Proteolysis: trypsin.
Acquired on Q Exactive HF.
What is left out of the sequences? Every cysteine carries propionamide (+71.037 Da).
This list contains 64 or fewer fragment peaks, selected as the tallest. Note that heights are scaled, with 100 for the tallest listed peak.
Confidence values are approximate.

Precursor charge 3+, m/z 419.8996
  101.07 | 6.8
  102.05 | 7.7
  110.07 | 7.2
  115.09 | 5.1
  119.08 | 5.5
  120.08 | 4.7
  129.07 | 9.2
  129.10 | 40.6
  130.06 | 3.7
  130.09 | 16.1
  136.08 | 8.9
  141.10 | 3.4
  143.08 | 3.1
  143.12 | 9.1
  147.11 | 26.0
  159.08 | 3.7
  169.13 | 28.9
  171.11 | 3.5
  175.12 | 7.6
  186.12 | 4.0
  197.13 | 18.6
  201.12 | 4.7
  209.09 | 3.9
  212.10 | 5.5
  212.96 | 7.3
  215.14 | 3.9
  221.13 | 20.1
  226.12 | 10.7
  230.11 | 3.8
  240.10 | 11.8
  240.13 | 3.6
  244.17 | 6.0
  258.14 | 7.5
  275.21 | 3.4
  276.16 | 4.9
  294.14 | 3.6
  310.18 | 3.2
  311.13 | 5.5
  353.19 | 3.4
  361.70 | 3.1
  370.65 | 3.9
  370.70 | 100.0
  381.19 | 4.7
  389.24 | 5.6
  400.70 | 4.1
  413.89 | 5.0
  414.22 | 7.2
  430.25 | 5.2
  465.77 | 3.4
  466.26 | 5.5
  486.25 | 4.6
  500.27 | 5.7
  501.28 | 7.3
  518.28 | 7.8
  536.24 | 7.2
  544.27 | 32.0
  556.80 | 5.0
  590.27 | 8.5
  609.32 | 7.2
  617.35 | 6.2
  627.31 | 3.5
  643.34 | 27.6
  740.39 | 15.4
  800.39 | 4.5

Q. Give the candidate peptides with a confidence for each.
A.
- QQAANKVEIEK: 99%

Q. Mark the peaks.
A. 370.70 (b7++), 129.10 (y1-H2O+), 147.11 (y1+), 130.09 (y1-NH3+), 740.39 (b7+), 240.10 (b2-NH3+), 518.28 (y4+), 102.05 (imm E), 258.14 (y2-H2O+), 501.28 (y9++), 414.22 (p-NH3+++), 101.07 (a1+), 617.35 (y5+), 500.27 (y4-H2O+), 389.24 (y3+), 311.13 (b3-NH3+), 430.25 (y7++), 115.09 (AA-CO internal), 556.80 (y10-NH3++), 413.89 (p-H2O+++), 276.16 (y2+), 381.19 (b4-H2O+), 465.77 (y8++), 143.08 (AA internal), 361.70 (b7-H2O++)

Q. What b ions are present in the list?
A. b7.

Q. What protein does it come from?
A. Rab GTPase-activating protein 1 (RABGAP1, F1N746), residues 951 to 961.

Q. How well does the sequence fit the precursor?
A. The theoretical m/z is 419.8981, which gives an error of +3.6 ppm.

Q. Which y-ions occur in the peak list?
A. y1, y2, y3, y4, y5, y7, y8 and y9.